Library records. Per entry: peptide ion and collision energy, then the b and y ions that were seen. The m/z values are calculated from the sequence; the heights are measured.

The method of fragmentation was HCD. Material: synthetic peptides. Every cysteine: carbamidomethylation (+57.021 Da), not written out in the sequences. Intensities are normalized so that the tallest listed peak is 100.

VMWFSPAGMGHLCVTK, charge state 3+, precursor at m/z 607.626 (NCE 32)
147.113 7 y1
231.116 17 b2
248.160 13 y2
347.229 4 y3
379.205 1 y6++
407.716 2 y7++
417.195 6 b3
473.236 1 y8++
501.747 10 y9++
507.260 9 y4
537.265 9 y10++
564.264 1 b4
585.792 100 y11++
629.308 68 y12++
702.842 21 y13++
757.403 6 y6
787.359 10 b14++
795.881 14 y14++
814.424 18 y7
861.402 2 y15++
945.464 6 y8
1002.486 21 y9
1007.448 1 b9
1073.523 12 y10
1170.576 36 y11
1257.608 19 y12
1404.676 4 y13

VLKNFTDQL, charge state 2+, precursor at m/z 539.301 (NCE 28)
132.102 34 y1
213.160 38 b2
260.160 15 y2
341.255 2 b3
352.211 3 b6++
375.187 5 y3
409.724 14 b7++
455.298 9 b4
473.753 10 b8++
476.235 4 y4
602.366 14 b5
623.304 15 y5
703.414 17 b6
737.346 6 y6
818.441 37 b7
865.441 100 y7
946.499 25 b8
978.525 30 y8

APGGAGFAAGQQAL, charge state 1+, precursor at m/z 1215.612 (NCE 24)
283.140 5 b4
331.198 3 y3
354.177 3 b5
411.199 3 b6
516.278 5 y5
558.267 29 b7
587.315 13 y6
629.304 61 b8
658.352 28 y7
700.341 72 b9
757.363 21 b10
805.420 10 y8
862.442 29 y9
885.421 66 b11
933.479 8 y10
990.500 13 y11
1013.480 86 b12
1047.522 84 y12
1084.517 100 b13
1144.575 29 y13

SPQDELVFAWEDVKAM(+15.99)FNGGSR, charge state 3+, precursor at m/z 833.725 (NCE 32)
175.119 40 y1
185.092 55 b2
262.151 25 y2
313.151 34 b3
376.194 43 y4
428.178 48 b4
541.774 30 y10++
557.220 40 b5
599.288 44 y11++
637.305 40 y6
670.304 32 b6
756.849 27 y13++
784.341 36 y7
792.367 80 y14++
855.378 93 y8
865.901 100 y15++
915.436 54 y16++
916.441 41 b8
971.978 26 y17++
983.473 64 y9
1036.499 30 y18++
1094.012 39 y19++
1197.568 36 y11
1326.611 51 y12

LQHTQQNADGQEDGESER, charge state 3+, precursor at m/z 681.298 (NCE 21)
379.209 8 b3
391.194 26 y3
411.167 8 y7++
425.712 29 b7++
461.230 53 b8++
475.197 13 y8++
503.707 23 y9++
518.744 72 b9++
547.255 33 b10++
561.221 14 y10++
577.258 41 y5
596.739 12 y11++
611.284 70 b11++
653.761 11 y12++
675.805 68 b12++
692.285 95 y6
717.790 12 y13++
733.319 37 b13++
736.374 22 b6
821.327 100 y7
826.351 16 b15++
850.417 8 b7
921.454 19 b8
949.386 16 y8
1006.407 41 y9
1036.481 20 b9
1093.502 12 b10
1121.434 48 y10

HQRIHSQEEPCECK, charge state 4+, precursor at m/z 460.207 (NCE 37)
147.113 21 y1
211.617 2 b3++
224.794 4 b5+++
253.805 10 b6+++
266.125 14 b2
268.159 1 b4++
296.491 14 b7+++
298.612 1 y4++
307.143 93 y2
336.688 77 b5++
339.506 7 b8+++
347.138 54 y5++
380.204 55 b6++
382.520 1 b9+++
422.226 24 b3
436.186 25 y3
444.233 100 b7++
508.755 81 b8++
535.310 18 b4
573.276 24 b9++
596.217 69 y4
621.802 1 b10++
672.369 28 b5
693.269 74 y5
759.401 6 b6
887.459 2 b7

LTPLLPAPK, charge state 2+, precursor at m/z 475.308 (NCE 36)
147.113 19 y1
215.139 33 b2
244.166 94 y2
315.203 17 y3
368.242 28 y7++
412.255 100 y4
525.340 32 y5
638.424 34 y6
735.476 18 y7

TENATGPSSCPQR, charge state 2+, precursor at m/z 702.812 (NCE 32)
175.119 7 y1
231.098 30 b2
345.140 23 b3
400.230 18 y3
416.178 18 b4
444.703 4 y8++
517.225 4 b5
530.746 2 y10++
560.261 10 y4
574.247 4 b6
647.293 8 y5
671.299 2 b7
734.325 5 y6
831.378 60 y7
888.399 100 y8
989.447 71 y9
1060.484 17 y10
1174.527 16 y11

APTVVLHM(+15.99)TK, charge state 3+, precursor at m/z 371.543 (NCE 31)
147.113 26 y1
169.097 33 b2
248.160 15 y2
266.631 26 y4++
270.145 3 b3
323.173 29 y5++
372.707 54 y6++
395.196 58 y3
422.241 32 y7++
472.765 40 y8++
521.292 6 y9++
532.255 100 y4
645.339 76 y5
744.407 91 y6
843.476 15 y7
944.523 6 y8

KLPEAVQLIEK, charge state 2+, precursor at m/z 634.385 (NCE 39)
147.113 54 y1
242.186 40 b2
276.155 58 y2
383.727 3 b7++
389.239 51 y3
465.269 4 y8++
502.324 63 y4
513.795 54 y9++
630.382 50 y5
729.451 39 y6
766.446 17 b7
800.488 100 y7
879.530 10 b8
929.530 78 y8
992.614 3 b9
1026.583 94 y9
1139.667 5 y10

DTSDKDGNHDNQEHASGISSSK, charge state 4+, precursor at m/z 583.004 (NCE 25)
217.082 15 b2
485.697 5 b9++
499.562 13 y14+++
531.877 44 b14+++
543.210 5 b10++
555.556 25 b15+++
556.584 48 y16+++
584.567 6 b16+++
622.797 12 y12++
637.624 15 y18+++
662.263 15 b6
664.261 5 b12++
665.346 28 y7
675.967 14 y19+++
680.310 19 y13++
699.290 5 b20+++
704.977 100 y20+++
728.782 15 b13++
736.384 12 y8
797.312 6 b14++

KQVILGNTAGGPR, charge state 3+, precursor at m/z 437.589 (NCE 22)
136.589 1 y2++
165.100 1 y3++
175.119 1 y1
193.611 1 y4++
229.130 5 y5++
235.160 1 b4++
257.161 1 b2
272.172 2 y2
279.653 5 y6++
291.702 2 b5++
320.213 1 b6++
329.193 8 y3
336.675 1 y7++
356.229 4 b3
365.186 1 y8++
377.235 2 b7++
386.215 100 y4
421.728 1 y9++
427.758 25 b8++
457.252 43 y5
463.277 1 b9++
469.313 17 b4
478.270 1 y10++
558.299 10 y6
582.397 12 b5
639.419 11 b6
672.342 2 y7
729.364 4 y8
753.462 15 b7
854.509 7 b8

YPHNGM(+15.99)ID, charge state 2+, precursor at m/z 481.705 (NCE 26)
134.045 23 y1
247.129 26 y2
261.123 5 b2
285.127 3 b5++
358.645 48 b6++
394.164 1 y3
398.182 5 b3
400.174 3 y7++
415.187 8 b7++
451.186 1 y4
512.225 3 b4
565.229 1 y5
569.247 10 b5
702.288 3 y6
716.282 100 b6
799.340 11 y7
829.366 11 b7

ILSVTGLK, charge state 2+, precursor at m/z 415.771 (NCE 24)
147.113 1 y1
227.175 23 b2
260.197 1 y2
314.207 1 b3
317.218 1 y3
359.229 2 y7++
418.266 4 y4
517.334 4 y5
604.366 100 y6
717.451 29 y7